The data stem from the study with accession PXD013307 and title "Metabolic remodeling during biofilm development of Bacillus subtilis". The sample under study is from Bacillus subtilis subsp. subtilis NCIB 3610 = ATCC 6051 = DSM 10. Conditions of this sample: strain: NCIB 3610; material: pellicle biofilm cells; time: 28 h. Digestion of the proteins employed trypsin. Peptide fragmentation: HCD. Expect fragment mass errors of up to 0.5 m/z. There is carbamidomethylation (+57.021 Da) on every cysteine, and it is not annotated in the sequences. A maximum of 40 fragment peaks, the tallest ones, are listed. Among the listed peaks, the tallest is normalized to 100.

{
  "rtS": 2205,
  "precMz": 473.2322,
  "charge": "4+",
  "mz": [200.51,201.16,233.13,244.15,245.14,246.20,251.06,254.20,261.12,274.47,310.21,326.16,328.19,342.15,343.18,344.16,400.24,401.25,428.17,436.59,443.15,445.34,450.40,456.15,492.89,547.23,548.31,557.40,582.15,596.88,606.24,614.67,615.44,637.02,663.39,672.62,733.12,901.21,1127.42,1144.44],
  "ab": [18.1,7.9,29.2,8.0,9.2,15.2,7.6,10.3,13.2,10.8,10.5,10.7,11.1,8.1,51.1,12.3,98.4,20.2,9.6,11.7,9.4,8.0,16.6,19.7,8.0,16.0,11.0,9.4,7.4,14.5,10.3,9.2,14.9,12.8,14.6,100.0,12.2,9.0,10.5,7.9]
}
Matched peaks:
246.20	y2+
251.06	b5++
310.21	b3-H2O+
326.16	y3-NH3+
328.19	b3+
343.18	y3+
400.24	y4+
401.25	y4+ isotope
443.15	b4+
450.40	b8++
547.23	y5+
557.40	b10++
582.15	b16+++
614.67	b11++
663.39	b12-H2O++
672.62	b12++
Suggested sequence: AKQDGFDHLTDDFGPVK
How sure: 99%
PTMs: none
Chemical formula: C84H124N22O28
Precursor mass error: +2.2 ppm
Intensity explained: 59%
Bond coverage: 11 of 16
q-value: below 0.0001
Source protein: Signal peptidase I S (sipS, P28628)
Protein's organism: Bacillus subtilis
Observed mass: 1888.900 Da
Residues whose order the peaks leave open: A1-Q3, F6-H8, L9-T10